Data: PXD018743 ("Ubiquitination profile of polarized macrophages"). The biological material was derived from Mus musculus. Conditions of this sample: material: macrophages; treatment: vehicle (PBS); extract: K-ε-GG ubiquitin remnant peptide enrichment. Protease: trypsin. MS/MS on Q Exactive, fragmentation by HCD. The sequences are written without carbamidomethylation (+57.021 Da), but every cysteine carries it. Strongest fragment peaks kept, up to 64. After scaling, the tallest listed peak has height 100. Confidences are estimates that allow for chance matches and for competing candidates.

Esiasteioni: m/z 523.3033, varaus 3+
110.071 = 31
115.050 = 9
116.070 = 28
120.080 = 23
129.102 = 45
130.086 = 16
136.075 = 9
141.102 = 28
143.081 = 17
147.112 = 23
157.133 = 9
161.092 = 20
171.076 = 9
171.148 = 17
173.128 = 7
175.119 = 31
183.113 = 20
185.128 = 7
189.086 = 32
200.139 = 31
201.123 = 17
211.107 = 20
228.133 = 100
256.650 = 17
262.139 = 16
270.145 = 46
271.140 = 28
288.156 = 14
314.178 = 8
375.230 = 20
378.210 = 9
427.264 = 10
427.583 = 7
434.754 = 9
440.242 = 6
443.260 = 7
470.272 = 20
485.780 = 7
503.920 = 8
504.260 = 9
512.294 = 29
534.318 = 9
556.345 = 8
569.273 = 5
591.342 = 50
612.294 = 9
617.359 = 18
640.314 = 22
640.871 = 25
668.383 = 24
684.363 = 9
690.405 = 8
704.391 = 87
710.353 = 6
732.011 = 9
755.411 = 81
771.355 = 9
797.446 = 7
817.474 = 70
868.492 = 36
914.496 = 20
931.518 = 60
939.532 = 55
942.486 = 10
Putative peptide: STVVK(+114.04)AISGVHTVR
Confidence: confident, 99%
Elemental formula: C67H118N22O21
Intensity explained: 40%
Annotated peaks:
- 110.071: immonium H
- 161.092: a(2)
- 171.076: b(2)-H2O
- 175.119: y(1)
- 189.086: b(2)
- 256.650: y(4)²⁺
- 270.145: b(3)-H2O
- 288.156: b(3)
- 375.230: y(3)
- 378.210: y(7)²⁺
- 427.264: int K(+114.04)AI
- 427.583: y(11)³⁺
- 434.754: y(8)²⁺
- 470.272: y(9)²⁺
- 512.294: y(4)
- 591.342: y(10)²⁺
- 640.871: y(11)²⁺
- 668.383: y(6)
- 690.405: y(12)²⁺
- 755.411: y(7)
- 868.492: y(8)
- 939.532: y(9)